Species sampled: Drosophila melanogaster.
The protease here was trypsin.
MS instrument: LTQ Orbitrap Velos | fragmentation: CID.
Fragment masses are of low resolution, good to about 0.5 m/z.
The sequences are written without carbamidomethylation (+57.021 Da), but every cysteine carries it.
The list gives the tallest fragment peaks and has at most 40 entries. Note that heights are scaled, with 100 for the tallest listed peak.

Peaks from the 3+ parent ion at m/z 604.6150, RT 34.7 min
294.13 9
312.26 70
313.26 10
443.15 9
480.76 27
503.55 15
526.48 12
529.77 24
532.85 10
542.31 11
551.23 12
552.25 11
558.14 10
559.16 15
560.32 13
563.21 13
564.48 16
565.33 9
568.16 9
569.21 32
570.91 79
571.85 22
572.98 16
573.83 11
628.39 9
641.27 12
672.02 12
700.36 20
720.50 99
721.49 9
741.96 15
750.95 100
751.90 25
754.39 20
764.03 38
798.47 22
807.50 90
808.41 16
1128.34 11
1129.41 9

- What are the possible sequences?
  TPSSPSNSYHIDVDHR
Confidence: high
Alternative assignments: none

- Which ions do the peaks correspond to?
  312.26 is y2 | 480.76 is y12^3 | 526.48 is y4 | 529.77 is b10^2 | 570.91 is y15^3 or y9^2 | 628.39 is y10^2 | 641.27 is y5 | 672.02 is y11^2 | 720.50 is y12^2 | 741.96 is b14-H2O^2 | 750.95 is b14^2 | 754.39 is y6 | 764.03 is y13^2 | 807.50 is y14^2

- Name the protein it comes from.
  AP-3 complex subunit beta (rb-RA, A0A0C5K8A6), residues 319 to 334; number of other genes with the same peptide: 1.